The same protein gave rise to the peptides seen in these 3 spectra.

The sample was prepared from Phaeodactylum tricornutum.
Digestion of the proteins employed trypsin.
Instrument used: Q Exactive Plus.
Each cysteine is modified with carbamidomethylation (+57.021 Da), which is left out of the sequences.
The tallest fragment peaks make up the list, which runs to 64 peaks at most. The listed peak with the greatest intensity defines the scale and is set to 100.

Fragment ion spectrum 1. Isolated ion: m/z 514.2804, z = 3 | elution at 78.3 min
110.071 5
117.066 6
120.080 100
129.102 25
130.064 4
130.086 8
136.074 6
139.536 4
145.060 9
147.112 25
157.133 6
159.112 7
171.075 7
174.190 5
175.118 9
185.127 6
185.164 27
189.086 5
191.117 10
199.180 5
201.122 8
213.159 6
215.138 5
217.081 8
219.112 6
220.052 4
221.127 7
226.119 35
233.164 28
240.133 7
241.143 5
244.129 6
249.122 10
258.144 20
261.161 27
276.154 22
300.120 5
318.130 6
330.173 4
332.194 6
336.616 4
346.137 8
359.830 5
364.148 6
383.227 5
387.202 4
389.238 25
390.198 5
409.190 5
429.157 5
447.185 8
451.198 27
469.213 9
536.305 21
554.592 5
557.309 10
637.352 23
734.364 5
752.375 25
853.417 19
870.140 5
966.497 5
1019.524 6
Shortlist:
1. GSVIFALTDTFLEK, firm
What each peak is: 120.080 = imm(F), 226.119 = b_3-H2O, 233.164 = IF-CO internal, 185.164 = VI-CO internal, 261.161 = IF internal, 147.112 = y_1, 129.102 = y_1-H2O, 752.375 = y_6, 389.238 = y_3, 637.352 = y_5, 276.154 = y_2, 536.305 = y_4, 258.144 = y_2-H2O, 249.122 = TF internal, 191.117 = FA-CO internal, 557.309 = b_6-H2O, 145.060 = b_2, 346.137 = DTF-H2O internal, 130.086 = y_1-NH3, 217.081 = TD internal, 221.127 = TF-CO internal, 219.112 = FA internal, 117.066 = a_2, 332.194 = IFA internal, 244.129 = b_3, 185.127 = AL internal, 318.130 = TDT internal, 213.159 = VI internal, 157.133 = AL-CO internal, 364.148 = DTF internal, 189.086 = TD-CO internal, 215.138 = LT internal, 390.198 = FLE internal, 734.364 = y_6-H2O, 300.120 = TDT-H2O internal

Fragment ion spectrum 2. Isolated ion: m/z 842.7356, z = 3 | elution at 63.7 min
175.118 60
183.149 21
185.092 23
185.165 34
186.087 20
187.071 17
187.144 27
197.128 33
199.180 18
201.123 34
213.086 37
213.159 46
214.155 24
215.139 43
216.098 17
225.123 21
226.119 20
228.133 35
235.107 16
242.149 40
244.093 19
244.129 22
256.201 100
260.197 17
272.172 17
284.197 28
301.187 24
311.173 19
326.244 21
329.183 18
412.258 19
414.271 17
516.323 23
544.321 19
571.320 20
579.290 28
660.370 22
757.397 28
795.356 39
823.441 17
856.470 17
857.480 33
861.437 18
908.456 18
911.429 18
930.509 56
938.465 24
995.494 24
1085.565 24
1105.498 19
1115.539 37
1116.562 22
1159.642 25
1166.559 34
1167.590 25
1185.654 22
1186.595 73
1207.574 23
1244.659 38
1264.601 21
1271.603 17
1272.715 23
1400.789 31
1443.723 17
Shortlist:
1. SRDVLWVGSDFGPDSLTDSGYPR, firm
What each peak is: 175.118 = y_1, 795.356 = y_7, 1115.539 = b_10, 579.290 = y_5, 757.397 = b_6, 995.494 = y_9, 1207.574 = y_11, 1264.601 = y_12, 571.320 = b_5, 908.456 = y_8, 856.470 = b_7, 272.172 = y_2

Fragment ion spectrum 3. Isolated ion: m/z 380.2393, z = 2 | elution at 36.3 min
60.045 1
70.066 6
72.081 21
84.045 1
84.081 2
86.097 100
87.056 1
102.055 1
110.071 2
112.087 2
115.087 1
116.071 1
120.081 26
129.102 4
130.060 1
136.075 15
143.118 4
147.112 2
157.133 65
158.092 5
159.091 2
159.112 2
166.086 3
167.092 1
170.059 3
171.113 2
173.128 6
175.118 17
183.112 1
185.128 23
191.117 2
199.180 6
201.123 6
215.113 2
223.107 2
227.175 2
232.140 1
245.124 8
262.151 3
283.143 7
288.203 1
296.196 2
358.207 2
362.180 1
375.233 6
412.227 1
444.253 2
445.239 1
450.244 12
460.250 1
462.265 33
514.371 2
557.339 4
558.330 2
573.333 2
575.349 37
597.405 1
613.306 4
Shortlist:
1. ALLSLSR, firm
What each peak is: 86.097 = imm(L/I), 157.133 = a_2, 575.349 = y_5, 462.265 = y_4, 185.128 = b_2, 175.118 = y_1, 245.124 = y_2-NH3, 201.123 = LS internal, 375.233 = y_3, 173.128 = LS-CO internal, 199.180 = LL-CO internal, 158.092 = y_1-NH3, 557.339 = y_5-H2O, 262.151 = y_2, 112.087 = imm(R-NH3), 358.207 = y_3-NH3, 227.175 = LL internal, 444.253 = y_4-H2O, 445.239 = y_4-NH3, 60.045 = imm(S), 183.112 = LS-H2O internal

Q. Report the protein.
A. Prolyl endopeptidase (PTTT1_LOCUS8870, A0A8J9S1I5).

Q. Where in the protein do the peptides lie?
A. ALLSLSR (201-207), SRDVLWVGSDFGPDSLTDSGYPR (244-266), GSVIFALTDTFLEK (387-400).

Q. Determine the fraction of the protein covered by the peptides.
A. 44 out of 647 residues (7%).